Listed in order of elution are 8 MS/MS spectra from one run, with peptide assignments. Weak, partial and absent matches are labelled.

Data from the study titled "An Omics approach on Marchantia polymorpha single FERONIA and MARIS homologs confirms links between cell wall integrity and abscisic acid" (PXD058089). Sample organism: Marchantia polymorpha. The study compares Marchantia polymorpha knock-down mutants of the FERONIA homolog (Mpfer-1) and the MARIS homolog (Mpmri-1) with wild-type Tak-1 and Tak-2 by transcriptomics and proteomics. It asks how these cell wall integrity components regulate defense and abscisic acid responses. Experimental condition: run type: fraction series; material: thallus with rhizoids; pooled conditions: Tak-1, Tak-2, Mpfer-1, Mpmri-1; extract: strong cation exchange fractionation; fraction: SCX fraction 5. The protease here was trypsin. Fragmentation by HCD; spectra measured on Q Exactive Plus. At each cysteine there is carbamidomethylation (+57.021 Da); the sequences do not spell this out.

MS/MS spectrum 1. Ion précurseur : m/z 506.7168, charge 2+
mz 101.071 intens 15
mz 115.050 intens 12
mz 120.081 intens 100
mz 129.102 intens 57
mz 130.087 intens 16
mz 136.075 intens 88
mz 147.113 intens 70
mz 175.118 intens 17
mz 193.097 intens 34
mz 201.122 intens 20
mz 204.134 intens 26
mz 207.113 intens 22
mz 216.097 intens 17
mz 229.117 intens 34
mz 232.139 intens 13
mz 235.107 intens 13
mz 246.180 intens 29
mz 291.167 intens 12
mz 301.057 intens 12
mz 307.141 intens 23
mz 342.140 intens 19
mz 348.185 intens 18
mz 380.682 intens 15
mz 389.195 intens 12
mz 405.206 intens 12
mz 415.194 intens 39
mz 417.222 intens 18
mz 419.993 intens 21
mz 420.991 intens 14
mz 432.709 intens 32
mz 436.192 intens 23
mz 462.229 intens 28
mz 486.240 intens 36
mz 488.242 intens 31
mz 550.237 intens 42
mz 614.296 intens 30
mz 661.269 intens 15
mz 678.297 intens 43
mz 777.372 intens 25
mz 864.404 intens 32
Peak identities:
- y1+, 175.118
- y3+, 436.192
- y4+, 550.237
- y5+, 678.297
- b2+, 115.050
- y4-CH4SO+, 486.240
- y5-CH4SO+, 614.296
- y5-NH3+, 661.269
- Imm-Q, 101.071
- Imm-Y, 136.075
Assignment: GGGYQNNM(ox)R
Est. probability: 90%
Monoisotopic mass: 1011.4192 Da; Neutral mass: 1011.419 Da; Residues the ladder does not order: G3-Y4, N7-M8

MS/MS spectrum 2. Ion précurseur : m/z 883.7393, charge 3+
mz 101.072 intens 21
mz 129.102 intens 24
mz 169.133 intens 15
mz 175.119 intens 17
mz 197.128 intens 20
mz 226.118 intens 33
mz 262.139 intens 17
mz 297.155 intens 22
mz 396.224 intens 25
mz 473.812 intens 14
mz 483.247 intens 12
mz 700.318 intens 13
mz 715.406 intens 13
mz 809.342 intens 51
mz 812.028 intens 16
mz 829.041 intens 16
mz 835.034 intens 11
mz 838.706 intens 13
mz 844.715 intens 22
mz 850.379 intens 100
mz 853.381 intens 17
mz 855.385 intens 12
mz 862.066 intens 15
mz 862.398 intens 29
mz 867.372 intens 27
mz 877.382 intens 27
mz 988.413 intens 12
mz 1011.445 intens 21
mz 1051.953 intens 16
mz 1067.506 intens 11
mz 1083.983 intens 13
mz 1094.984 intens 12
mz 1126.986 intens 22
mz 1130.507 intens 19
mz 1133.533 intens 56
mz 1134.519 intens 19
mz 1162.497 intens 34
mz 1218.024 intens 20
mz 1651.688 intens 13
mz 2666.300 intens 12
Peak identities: nothing assigned
Assignment: none found
Neutral mass: 2648.196 Da

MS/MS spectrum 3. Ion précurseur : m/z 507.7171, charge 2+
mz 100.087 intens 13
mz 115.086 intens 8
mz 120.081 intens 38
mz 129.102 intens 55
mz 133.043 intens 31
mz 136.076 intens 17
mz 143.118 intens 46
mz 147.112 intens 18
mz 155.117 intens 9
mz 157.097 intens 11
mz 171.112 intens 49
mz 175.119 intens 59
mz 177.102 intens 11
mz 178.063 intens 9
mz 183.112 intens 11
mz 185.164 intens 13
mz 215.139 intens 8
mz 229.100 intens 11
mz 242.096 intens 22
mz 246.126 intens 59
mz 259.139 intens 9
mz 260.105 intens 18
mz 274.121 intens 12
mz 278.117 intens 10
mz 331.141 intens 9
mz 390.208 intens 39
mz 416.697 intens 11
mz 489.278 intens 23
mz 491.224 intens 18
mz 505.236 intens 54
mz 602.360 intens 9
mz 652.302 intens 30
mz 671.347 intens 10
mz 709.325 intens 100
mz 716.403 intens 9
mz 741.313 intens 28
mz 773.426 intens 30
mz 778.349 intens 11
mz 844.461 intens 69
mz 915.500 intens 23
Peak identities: nothing assigned
Assignment: unknown
Neutral mass: 1013.420 Da

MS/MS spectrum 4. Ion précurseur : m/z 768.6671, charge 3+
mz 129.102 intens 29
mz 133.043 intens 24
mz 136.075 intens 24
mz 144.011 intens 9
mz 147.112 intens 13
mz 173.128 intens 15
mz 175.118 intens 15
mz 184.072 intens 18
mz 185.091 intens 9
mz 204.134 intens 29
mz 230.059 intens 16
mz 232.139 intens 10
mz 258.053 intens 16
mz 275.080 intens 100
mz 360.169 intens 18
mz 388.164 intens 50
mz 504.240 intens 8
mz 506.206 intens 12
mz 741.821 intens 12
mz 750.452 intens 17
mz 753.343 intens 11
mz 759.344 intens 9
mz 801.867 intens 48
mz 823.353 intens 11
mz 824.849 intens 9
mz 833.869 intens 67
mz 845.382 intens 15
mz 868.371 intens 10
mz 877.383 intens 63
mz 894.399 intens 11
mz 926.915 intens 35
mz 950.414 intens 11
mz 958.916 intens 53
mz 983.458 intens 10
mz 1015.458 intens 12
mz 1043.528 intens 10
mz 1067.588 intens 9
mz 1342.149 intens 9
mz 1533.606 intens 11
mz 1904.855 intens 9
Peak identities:
- y1+, 147.112
- y2+, 204.134
- y5+, 504.240
- y14++, 741.821
- y16++, 833.869
- y17++, 877.383
- y18++, 958.916
- y19++, 1015.458
- b2+, 275.080
- b3+, 388.164
- y1-H2O+, 129.102
- y16-CH4SO++, 801.867
- y17-CH4SO++, 845.382
- y17-H2O++, 868.371
- y18-CH4SO++, 926.915
- y19-CH4SO++, 983.458
- b2-NH3+, 258.053
- a1+, 133.043
- a3+, 360.169
- int. SP, 185.091
- Imm-Y, 136.075
Assignment: CNIYSPSSTSGIDRDM(ox)ANDGK
Est. probability: 90%
Monoisotopic mass: 2302.9794 Da; Neutral mass: 2302.979 Da; Residues the ladder does not order: C1-N2, P6-S7, S8-M16, A17-D19

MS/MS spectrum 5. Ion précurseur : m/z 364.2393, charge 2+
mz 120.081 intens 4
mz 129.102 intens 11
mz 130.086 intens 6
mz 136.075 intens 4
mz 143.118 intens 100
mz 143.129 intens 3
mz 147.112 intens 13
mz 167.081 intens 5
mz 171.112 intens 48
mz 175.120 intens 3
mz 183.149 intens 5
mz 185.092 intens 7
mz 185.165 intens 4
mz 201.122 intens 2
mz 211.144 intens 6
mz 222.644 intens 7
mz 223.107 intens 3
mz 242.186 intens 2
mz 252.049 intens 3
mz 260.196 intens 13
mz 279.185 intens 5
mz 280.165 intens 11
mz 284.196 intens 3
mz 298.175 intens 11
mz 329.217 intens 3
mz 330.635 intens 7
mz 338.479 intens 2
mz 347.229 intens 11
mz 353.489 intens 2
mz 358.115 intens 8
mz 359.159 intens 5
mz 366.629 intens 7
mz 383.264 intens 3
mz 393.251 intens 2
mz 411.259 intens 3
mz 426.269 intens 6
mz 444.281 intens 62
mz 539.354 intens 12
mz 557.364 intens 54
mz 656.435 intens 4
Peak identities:
- y1+, 147.112
- y2+, 260.196
- y3+, 347.229
- y4+, 444.281
- y4++, 222.644
- y5+, 557.364
- y5++, 279.185
- y6+, 656.435
- b2+, 171.112
- b3+, 284.196
- y1-H2O+, 129.102
- y1-NH3+, 130.086
- y2-H2O+, 242.186
- y3-H2O+, 329.217
- y4-H2O+, 426.269
- y5-H2O+, 539.354
- a2+, 143.118
- int. PS-H2O, 167.081
- int. LP-CO, 183.149
- int. PS, 185.092
- int. SL, 201.122
- int. LP, 211.144
- int. LPS-H2O, 280.165
- int. LPS, 298.175
- int. LPSL, 411.259
Assignment: AVLPSLK
Est. probability: 95%
Monoisotopic mass: 726.4640 Da; Neutral mass: 726.464 Da; Residues the ladder does not order: none

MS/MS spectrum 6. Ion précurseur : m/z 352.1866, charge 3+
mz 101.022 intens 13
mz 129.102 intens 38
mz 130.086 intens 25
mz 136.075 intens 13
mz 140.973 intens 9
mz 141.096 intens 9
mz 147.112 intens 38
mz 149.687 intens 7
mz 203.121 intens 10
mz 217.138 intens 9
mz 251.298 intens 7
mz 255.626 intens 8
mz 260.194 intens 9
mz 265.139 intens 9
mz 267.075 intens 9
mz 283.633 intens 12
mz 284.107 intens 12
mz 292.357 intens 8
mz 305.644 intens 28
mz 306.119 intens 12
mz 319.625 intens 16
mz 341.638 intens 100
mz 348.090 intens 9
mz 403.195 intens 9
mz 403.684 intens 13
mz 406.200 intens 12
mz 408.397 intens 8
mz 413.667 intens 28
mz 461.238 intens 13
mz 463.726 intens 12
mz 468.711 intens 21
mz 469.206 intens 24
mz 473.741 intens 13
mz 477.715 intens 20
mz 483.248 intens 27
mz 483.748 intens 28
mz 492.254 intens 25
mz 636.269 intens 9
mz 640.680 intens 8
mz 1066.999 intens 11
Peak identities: nothing assigned
Assignment: no peptide assigned
Neutral mass: 1053.538 Da

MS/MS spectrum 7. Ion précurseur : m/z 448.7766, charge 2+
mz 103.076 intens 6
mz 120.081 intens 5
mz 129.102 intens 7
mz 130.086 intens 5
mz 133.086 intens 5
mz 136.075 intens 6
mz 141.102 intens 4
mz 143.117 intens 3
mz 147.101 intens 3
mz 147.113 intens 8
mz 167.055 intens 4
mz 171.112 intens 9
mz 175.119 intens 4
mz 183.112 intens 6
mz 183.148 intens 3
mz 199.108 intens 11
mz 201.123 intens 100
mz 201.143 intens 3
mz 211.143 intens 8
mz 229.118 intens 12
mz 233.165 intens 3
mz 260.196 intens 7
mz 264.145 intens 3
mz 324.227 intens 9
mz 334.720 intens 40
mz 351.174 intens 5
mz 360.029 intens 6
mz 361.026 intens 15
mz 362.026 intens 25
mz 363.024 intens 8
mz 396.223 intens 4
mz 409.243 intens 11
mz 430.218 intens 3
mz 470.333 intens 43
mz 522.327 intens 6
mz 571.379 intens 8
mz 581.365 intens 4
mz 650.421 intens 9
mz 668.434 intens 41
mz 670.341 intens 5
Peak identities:
- y1+, 147.113
- y2+, 260.196
- y4+, 470.333
- y5+, 571.379
- y6+, 668.434
- y6++, 334.720
- b2+, 229.118
- y1-H2O+, 129.102
- y1-NH3+, 130.086
- y6-H2O+, 650.421
- a2+, 201.123
- int. PT-CO, 171.112
- int. LP-CO, 183.148
- int. PT, 199.108
- int. LP, 211.143
- int. PLI, 324.227
- int. LPTP, 409.243
- int. PTPLI, 522.327
Assignment: DLPTPLIK
Est. probability: 85%
Monoisotopic mass: 895.5379 Da; Neutral mass: 895.539 Da; Residues the ladder does not order: D1-L2, P5-L6

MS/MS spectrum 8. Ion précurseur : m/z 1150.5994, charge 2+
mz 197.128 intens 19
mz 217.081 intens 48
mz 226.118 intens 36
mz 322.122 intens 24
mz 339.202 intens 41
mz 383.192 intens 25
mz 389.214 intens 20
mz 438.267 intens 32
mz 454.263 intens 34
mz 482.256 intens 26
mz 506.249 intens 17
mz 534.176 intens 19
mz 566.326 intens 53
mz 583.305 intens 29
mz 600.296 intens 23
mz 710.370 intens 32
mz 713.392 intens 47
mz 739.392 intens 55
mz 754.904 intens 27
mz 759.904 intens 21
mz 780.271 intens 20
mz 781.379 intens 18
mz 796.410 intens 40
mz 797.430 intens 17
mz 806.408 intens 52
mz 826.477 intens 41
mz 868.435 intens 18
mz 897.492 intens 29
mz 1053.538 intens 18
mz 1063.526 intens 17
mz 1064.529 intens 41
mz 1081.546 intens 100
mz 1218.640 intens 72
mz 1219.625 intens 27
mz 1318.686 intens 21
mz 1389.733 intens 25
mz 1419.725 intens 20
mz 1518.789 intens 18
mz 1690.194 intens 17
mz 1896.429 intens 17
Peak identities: nothing assigned
Assignment: unidentified
Neutral mass: 2299.184 Da